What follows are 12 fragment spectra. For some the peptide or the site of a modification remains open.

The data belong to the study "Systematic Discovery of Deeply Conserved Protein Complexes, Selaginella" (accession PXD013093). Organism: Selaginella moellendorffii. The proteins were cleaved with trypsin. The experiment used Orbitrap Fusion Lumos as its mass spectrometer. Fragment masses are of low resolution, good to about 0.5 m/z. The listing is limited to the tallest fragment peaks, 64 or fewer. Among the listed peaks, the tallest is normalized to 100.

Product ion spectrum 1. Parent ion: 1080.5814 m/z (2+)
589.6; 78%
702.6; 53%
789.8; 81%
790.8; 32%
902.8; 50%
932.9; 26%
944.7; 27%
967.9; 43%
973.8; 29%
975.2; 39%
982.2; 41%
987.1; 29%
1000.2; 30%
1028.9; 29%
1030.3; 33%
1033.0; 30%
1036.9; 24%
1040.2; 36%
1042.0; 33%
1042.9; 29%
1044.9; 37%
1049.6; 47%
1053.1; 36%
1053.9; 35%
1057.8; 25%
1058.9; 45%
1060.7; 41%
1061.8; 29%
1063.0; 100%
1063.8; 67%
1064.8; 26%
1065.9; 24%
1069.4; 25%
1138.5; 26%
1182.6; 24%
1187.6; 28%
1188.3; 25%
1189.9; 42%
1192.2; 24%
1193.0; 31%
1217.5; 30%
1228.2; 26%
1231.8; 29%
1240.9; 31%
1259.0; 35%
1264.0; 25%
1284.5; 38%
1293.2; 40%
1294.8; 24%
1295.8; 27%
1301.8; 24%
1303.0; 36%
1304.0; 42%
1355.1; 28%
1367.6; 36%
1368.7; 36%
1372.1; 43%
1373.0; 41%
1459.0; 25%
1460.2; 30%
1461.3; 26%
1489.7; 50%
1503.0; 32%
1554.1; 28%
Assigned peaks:
y(6): 589.6
y(7): 702.6
y(8): 789.8
y(8) isotope: 790.8
y(9): 902.8
y(10): 973.8
y(11): 1060.7
y(11) isotope: 1061.8
y(12): 1189.9
b(13): 1259.0
y(13): 1303.0
b(14): 1372.1
b(14) isotope: 1373.0
b(15): 1459.0
y(15): 1503.0
b(16)-H2O: 1554.1
Call: GALESSLSLLESALSLGSQAAR
Reliability: probable, 90%
Lower-ranked matches: nothing close
Monoisotopic mass: 2159.1434 Da | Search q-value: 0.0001 | Observed mass: 2159.148 Da | Residues the ladder does not order: G1-L7, S8-L9, G17-R22

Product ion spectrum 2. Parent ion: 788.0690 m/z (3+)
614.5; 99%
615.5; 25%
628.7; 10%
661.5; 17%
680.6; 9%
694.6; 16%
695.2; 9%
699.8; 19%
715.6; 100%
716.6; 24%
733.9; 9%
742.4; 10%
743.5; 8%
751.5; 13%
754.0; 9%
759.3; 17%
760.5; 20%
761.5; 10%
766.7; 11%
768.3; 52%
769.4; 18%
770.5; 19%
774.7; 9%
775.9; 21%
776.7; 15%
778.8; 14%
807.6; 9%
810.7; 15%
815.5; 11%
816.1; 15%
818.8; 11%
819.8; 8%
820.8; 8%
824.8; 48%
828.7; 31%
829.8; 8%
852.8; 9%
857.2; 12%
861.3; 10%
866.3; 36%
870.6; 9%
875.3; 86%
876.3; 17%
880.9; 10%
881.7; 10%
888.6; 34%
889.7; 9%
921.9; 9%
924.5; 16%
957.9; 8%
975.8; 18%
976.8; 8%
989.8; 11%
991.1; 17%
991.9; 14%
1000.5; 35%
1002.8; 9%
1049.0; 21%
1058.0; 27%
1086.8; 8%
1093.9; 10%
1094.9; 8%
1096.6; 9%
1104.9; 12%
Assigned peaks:
y(5): 614.5
y(5) isotope: 615.5
b(12)++: 694.6
y(6): 715.6
y(6) isotope: 716.6
b(7): 760.5
b(7) isotope: 761.5
b(13)++: 768.3
b(14)++: 824.8
y(7): 828.7
y(7) isotope: 829.8
b(15)-H2O++: 866.3
b(8)-H2O: 870.6
b(15)++: 875.3
b(8): 888.6
b(8) isotope: 889.7
y(17)++: 1000.5
y(18)++: 1058.0
y(9)-H2O: 1086.8
Call: TFDPDAIKQEIEFLTPENVR
Reliability: confident, 99%
Lower-ranked matches: nothing close
Monoisotopic mass: 2361.1852 Da | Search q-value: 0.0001 | Observed mass: 2361.185 Da | Residues the ladder does not order: T1-F2, P4-I7, Q9-E12, P16-R20

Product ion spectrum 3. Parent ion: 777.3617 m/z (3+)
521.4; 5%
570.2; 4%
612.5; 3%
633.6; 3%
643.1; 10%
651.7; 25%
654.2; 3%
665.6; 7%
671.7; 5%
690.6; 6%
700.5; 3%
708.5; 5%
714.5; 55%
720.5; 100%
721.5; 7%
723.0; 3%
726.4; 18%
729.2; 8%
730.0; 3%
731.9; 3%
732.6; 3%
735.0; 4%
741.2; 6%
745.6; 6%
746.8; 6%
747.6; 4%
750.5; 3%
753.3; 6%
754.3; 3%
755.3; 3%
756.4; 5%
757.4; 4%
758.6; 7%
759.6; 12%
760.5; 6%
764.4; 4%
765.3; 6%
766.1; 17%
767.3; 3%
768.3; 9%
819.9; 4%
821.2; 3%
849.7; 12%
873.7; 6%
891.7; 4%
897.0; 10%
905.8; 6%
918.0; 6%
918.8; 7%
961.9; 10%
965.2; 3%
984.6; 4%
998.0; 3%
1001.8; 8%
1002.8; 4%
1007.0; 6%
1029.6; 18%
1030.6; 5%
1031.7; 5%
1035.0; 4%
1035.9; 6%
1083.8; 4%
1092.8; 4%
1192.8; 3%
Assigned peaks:
b(5): 633.6
y(10)++: 651.7
b(12)-H2O++: 720.5
y(6): 745.6
b(7)-H2O: 759.6
y(14)++: 849.7
y(7): 873.7
y(16)++: 961.9
y(8): 1001.8
y(8) isotope: 1002.8
b(9): 1029.6
b(9) isotope: 1030.6
Call: FNFSHGSHDYHQQTLENLR
Reliability: confident, 99%
Lower-ranked matches: nothing close
Monoisotopic mass: 2329.0624 Da | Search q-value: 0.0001 | Observed mass: 2329.063 Da | Residues the ladder does not order: F1-F3, S4-H5, G6-D9, Y10-H11, T14-R19

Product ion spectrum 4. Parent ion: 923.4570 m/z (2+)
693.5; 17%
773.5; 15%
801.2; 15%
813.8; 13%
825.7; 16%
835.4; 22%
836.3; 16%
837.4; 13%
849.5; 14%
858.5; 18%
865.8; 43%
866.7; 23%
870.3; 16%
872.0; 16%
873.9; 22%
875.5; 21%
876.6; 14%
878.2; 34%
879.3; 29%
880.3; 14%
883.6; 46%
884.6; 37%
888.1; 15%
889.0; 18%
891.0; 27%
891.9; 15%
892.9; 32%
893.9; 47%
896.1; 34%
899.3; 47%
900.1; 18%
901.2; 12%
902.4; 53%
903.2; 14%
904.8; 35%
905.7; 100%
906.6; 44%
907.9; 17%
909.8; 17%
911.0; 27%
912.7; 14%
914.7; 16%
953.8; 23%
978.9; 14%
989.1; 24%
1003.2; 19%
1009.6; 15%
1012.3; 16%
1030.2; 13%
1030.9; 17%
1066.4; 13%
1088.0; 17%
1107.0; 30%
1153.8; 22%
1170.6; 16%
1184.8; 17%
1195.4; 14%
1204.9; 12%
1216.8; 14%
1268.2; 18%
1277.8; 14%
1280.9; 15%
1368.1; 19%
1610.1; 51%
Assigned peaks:
y(7): 693.5
y(9): 893.9
p-H2O++: 914.7
b(9): 953.8
b(11): 1153.8
y(13): 1280.9
y(16): 1610.1
Call: HVLESGSQDTVGTTGMVK
Reliability: probable, 90%
Lower-ranked matches: nothing close
Monoisotopic mass: 1844.8938 Da | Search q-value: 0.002 | Observed mass: 1844.899 Da | Residues the ladder does not order: H1-V2, L3-S5, G6-D9, T10-V11, G12-K18

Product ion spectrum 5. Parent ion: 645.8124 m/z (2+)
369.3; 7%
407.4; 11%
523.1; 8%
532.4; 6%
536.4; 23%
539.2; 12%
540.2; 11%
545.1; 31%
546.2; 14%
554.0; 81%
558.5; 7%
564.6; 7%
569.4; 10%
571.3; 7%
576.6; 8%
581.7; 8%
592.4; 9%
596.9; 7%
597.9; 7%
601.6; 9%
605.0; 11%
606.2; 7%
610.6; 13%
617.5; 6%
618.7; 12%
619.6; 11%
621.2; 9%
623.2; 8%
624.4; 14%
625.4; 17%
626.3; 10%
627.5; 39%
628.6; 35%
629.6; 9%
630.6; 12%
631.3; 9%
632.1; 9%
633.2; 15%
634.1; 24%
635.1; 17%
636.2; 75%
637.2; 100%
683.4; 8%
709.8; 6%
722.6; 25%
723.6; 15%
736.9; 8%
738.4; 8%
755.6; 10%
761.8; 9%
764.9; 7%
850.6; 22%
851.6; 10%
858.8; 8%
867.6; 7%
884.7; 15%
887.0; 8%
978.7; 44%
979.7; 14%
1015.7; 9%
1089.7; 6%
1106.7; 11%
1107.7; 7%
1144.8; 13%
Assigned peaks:
y(3): 407.4
y(4): 536.4
y(8)-H2O++: 545.1
y(8)++: 554.0
b(5): 569.4
y(9)++: 610.6
p-H2O++: 637.2
y(5): 722.6
y(5) isotope: 723.6
b(6): 755.6
y(6): 850.6
y(6) isotope: 851.6
b(7)-NH3: 867.6
b(7): 884.7
y(7): 978.7
y(7) isotope: 979.7
b(8): 1015.7
y(8)-NH3: 1089.7
y(8): 1106.7
y(8) isotope: 1107.7
b(9): 1144.8
Call: ALQQQWEMEK
Reliability: confident, 99%
Lower-ranked matches: nothing close
Monoisotopic mass: 1289.6074 Da | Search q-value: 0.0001 | Observed mass: 1289.610 Da | Residues the ladder does not order: none

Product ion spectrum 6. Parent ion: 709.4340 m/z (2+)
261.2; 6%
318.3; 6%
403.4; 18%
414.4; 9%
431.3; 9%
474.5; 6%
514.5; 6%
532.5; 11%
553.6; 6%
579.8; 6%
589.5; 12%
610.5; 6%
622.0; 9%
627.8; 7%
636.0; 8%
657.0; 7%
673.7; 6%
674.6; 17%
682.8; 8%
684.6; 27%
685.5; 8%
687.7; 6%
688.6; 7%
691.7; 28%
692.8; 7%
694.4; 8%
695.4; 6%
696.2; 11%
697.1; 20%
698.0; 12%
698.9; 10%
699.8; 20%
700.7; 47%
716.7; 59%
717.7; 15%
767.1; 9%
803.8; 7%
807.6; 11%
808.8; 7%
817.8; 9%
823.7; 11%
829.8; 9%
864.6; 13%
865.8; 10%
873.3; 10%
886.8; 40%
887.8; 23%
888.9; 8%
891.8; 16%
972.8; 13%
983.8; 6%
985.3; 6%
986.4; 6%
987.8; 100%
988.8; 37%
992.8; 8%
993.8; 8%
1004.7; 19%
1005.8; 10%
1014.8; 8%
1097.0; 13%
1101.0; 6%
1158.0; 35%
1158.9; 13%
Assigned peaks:
b(2): 261.2
b(3): 318.3
a(4): 403.4
b(4): 431.3
b(5)-H2O: 514.5
b(5): 532.5
y(11)++: 579.8
b(6): 589.5
a(7): 674.6
b(7)-H2O: 684.6
b(7)-H2O isotope: 685.5
p-H2O++: 700.7
y(6): 716.7
y(6) isotope: 717.7
y(7): 829.8
y(8): 886.8
y(8) isotope: 887.8
b(10): 983.8
y(9): 987.8
y(9) isotope: 988.8
b(11): 1097.0
y(10): 1101.0
y(11): 1158.0
y(11) isotope: 1158.9
Call: FIGITGLPLAIFR
Reliability: confident, 99%
Lower-ranked matches: nothing close
Monoisotopic mass: 1416.8493 Da | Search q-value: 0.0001 | Observed mass: 1416.853 Da | Residues the ladder does not order: F1-I2, P8-A10, F12-R13

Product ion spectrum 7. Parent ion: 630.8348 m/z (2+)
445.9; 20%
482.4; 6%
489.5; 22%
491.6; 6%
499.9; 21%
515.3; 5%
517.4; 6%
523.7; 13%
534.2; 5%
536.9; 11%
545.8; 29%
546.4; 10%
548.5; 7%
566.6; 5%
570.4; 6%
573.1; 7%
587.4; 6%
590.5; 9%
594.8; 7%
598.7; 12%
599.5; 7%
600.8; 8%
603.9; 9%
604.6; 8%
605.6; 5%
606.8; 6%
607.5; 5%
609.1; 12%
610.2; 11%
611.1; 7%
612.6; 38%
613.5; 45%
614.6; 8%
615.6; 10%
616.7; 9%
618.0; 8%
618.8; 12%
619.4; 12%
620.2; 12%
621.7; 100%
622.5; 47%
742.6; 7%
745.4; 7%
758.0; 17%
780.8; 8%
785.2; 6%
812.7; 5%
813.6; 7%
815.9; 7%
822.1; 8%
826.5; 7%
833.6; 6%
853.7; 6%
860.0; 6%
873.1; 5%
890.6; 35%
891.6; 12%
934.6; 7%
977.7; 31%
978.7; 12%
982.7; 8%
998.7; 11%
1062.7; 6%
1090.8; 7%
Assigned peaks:
y(8)++: 445.9
y(9)++: 489.5
y(5): 517.4
b(6): 615.6
p-H2O++: 621.7
y(8): 890.6
y(8) isotope: 891.6
y(9): 977.7
y(9) isotope: 978.7
y(10): 1090.8
Call: AVLSPM(+15.99)EAATVR
Reliability: confident, 98%
Lower-ranked matches: nothing close
Monoisotopic mass: 1259.6544 Da | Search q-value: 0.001 | Observed mass: 1259.655 Da | Residues the ladder does not order: A1-V2, P5-M6, A8-R12

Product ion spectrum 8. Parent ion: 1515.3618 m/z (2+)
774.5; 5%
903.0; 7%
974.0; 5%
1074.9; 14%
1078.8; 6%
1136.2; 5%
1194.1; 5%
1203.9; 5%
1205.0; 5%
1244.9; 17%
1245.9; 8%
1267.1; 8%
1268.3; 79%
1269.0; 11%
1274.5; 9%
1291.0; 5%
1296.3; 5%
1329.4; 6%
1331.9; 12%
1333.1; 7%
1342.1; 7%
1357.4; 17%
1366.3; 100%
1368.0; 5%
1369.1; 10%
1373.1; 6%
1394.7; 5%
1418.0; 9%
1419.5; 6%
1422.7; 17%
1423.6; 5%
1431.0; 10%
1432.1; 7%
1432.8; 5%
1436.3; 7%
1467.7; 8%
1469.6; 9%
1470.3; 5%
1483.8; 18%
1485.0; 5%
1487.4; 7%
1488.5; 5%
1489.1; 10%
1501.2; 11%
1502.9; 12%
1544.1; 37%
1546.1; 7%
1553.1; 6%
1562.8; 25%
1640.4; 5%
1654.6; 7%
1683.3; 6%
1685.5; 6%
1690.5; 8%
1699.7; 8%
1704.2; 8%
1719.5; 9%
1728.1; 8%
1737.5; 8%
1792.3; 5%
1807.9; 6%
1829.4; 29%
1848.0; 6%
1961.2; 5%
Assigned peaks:
y(10): 974.0
y(11): 1074.9
b(12): 1203.9
y(13): 1244.9
y(13) isotope: 1245.9
y(14): 1331.9
y(14) isotope: 1333.1
y(29)++: 1422.7
y(15): 1431.0
y(15) isotope: 1432.1
y(16): 1544.1
y(18): 1728.1
Call: SVIPVPSPTPEVVAILVSGLTASLGLQEAGK
Reliability: probable, 90%
Lower-ranked matches: nothing close
Monoisotopic mass: 3028.7060 Da | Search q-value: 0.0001 | Observed mass: 3028.709 Da | Residues the ladder does not order: S1-V2, I3-V12, A14-I15, G19-L20, A22-K31

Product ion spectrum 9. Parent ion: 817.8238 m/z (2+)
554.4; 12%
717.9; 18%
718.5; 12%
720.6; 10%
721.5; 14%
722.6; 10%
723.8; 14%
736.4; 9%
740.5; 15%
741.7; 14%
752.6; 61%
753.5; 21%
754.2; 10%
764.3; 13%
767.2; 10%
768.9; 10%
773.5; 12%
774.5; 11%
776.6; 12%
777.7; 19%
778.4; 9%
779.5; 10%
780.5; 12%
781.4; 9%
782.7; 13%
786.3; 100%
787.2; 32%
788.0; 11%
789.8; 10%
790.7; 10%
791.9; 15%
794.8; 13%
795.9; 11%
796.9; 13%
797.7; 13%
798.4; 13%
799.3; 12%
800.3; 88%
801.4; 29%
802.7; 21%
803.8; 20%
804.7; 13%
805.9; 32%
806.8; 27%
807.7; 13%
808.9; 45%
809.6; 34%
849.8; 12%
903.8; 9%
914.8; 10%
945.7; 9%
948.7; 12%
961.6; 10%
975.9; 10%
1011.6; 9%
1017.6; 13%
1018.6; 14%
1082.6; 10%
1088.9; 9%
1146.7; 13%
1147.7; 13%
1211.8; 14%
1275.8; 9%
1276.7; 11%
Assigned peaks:
y(4): 554.4
y(5): 740.5
y(11)++: 752.6
p-H2O++: 808.9
Call: MPMEENYWEM(+15.99)MK
Reliability: possible, 60%
Lower-ranked matches: MPMEENYWEMM(+15.99)K (possible, 40%)
Localization is not certain.
Observed mass: 1633.633 Da

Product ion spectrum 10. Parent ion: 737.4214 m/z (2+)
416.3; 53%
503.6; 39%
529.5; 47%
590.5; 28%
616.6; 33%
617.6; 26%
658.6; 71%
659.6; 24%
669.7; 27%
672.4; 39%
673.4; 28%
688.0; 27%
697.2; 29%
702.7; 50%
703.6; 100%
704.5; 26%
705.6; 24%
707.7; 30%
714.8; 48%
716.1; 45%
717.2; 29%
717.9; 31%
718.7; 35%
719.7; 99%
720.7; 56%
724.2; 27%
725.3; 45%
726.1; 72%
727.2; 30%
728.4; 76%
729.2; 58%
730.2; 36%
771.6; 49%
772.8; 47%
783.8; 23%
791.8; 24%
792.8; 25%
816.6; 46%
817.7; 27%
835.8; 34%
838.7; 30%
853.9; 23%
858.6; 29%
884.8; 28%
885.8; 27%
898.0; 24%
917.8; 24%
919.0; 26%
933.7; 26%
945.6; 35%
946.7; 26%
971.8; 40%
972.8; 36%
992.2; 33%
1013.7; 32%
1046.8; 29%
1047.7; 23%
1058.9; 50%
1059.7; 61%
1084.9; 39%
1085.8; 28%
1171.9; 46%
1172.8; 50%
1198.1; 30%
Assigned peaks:
y(3): 416.3
y(4): 529.5
b(5): 590.5
y(5): 658.6
y(5) isotope: 659.6
b(6): 703.6
b(6) isotope: 704.5
p-H2O++: 728.4
y(6): 771.6
b(7): 816.6
b(7) isotope: 817.7
y(7): 884.8
b(8): 945.6
b(8) isotope: 946.7
y(8): 1013.7
b(9): 1058.9
y(9): 1084.9
y(9) isotope: 1085.8
b(10): 1171.9
Call: FEIAELLELIQR
Reliability: confident, 99%
Lower-ranked matches: nothing close
Monoisotopic mass: 1472.8239 Da | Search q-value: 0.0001 | Observed mass: 1472.828 Da | Residues the ladder does not order: F1-I3, Q11-R12

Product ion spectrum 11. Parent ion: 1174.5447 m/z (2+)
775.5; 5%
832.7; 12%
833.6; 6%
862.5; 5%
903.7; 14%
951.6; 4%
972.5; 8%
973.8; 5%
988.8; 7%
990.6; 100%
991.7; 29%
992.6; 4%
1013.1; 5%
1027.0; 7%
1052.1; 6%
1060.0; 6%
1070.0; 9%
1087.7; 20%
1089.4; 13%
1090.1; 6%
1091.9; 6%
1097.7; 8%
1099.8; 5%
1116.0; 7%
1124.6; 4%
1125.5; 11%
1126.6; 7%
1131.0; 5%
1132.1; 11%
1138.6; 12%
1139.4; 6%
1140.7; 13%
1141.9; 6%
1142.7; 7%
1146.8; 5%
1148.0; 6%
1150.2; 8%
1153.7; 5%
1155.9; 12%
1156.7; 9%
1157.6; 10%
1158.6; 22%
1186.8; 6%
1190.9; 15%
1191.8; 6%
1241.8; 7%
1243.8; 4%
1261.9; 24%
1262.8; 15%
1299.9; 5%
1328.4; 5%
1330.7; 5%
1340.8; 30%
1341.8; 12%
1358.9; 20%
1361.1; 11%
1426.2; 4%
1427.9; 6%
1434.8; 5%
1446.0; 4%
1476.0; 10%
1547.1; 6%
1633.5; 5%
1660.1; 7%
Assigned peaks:
y(7): 775.5
y(8): 832.7
y(8) isotope: 833.6
y(9): 903.7
b(9): 988.8
y(10): 990.6
y(10) isotope: 991.7
b(10): 1087.7
b(11)-H2O: 1140.7
b(11): 1158.6
y(12): 1190.9
y(12) isotope: 1191.8
b(12)-H2O: 1241.8
y(13)-H2O: 1243.8
y(13): 1261.9
y(13) isotope: 1262.8
b(13)-H2O: 1340.8
b(13)-H2O isotope: 1341.8
b(13): 1358.9
y(14): 1361.1
b(14)-H2O: 1427.9
b(14): 1446.0
y(15): 1476.0
y(16): 1547.1
Call: EVEDSELADVATVSAGNNDEVGK
Reliability: confident, 99%
Lower-ranked matches: nothing close
Monoisotopic mass: 2347.0663 Da | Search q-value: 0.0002 | Observed mass: 2347.075 Da | Residues the ladder does not order: E1-L7, T12-V13, N17-K23

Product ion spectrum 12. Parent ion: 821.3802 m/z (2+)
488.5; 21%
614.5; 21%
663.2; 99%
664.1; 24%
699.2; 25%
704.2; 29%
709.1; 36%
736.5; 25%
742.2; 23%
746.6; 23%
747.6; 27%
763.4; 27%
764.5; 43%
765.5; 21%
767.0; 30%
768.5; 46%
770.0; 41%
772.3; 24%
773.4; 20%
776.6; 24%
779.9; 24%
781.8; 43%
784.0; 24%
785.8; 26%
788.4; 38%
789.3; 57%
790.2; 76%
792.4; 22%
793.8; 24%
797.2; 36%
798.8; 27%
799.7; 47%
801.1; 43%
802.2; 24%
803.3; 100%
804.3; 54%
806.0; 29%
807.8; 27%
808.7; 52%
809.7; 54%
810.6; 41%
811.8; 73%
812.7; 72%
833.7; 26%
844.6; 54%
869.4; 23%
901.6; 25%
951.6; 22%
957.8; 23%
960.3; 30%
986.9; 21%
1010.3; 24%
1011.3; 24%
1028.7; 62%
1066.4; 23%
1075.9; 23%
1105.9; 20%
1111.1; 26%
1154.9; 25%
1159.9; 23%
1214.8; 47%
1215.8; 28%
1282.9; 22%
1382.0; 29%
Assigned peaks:
y(4): 488.5
y(14)++: 764.5
b(8): 869.4
y(8): 901.6
b(10)-NH3: 1066.4
Call: NSASM(+15.99)SFQDVAEAIR
Reliability: probable, 90%
Lower-ranked matches: nothing close
Monoisotopic mass: 1640.7464 Da | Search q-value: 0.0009 | Observed mass: 1640.746 Da | Residues the ladder does not order: S2-F7, D9-A11, E12-R15